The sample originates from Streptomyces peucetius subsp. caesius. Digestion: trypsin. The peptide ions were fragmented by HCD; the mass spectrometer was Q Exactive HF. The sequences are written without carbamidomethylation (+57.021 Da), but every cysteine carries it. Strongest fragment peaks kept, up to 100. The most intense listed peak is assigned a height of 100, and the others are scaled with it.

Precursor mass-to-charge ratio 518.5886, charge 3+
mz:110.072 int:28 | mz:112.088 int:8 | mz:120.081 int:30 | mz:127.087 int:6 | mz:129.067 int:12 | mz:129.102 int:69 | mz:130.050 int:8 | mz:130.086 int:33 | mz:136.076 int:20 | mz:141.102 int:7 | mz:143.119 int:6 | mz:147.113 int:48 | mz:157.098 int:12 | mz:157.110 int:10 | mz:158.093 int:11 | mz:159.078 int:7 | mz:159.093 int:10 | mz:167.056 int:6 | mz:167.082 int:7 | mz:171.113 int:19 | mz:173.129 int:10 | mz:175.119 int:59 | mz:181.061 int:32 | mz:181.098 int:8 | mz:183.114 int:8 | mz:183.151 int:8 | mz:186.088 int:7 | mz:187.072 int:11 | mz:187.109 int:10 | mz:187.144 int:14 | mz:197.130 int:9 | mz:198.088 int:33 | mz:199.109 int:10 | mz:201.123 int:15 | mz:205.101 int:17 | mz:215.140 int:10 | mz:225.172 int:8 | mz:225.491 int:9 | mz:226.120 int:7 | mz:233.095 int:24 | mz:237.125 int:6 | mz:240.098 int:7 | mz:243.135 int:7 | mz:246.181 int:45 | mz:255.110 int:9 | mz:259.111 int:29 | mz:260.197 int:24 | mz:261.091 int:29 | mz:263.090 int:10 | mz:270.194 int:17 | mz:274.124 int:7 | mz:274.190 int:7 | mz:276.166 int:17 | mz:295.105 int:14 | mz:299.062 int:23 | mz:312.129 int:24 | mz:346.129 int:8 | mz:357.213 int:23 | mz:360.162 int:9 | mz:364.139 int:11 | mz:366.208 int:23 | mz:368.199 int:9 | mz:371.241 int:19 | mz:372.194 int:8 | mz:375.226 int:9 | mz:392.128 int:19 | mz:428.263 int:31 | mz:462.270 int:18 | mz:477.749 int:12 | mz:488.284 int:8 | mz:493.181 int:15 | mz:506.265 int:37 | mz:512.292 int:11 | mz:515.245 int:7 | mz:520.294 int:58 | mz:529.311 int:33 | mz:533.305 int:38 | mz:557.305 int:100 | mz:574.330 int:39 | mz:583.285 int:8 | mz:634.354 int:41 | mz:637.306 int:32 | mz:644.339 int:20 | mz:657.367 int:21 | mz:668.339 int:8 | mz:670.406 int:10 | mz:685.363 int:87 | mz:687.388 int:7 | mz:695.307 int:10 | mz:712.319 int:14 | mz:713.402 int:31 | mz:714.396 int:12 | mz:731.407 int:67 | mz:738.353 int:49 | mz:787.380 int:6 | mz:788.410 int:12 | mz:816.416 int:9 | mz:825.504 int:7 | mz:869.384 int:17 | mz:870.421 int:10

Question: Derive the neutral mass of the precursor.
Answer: Taking the proton mass 1.00728 off the m/z and then multiplying by 3 gives 1552.744 Da.

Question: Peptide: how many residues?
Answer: 13 residues long.

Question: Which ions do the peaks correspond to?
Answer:
147.113  y1
246.181  y2
375.226  y3
506.265  y4
637.306  y5
738.353  y6
270.194  b2
371.241  b3
428.263  b4
557.305  b5
685.363  b6
129.102  y1-18
130.086  y1-17
357.213  y3-18
127.087  b2-17(2+)
668.339  b6-17
529.311  a5
657.367  a6
360.162  internal MEV
364.139  internal MTM
493.181  internal TMME
112.088  Imm-R-17

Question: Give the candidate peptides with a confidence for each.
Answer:
1. RLTGEQMTMMEVK: 99%

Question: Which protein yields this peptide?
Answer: AIM24 family protein (OGH68_25230, A0ABY6IL95), residues 52 to 64.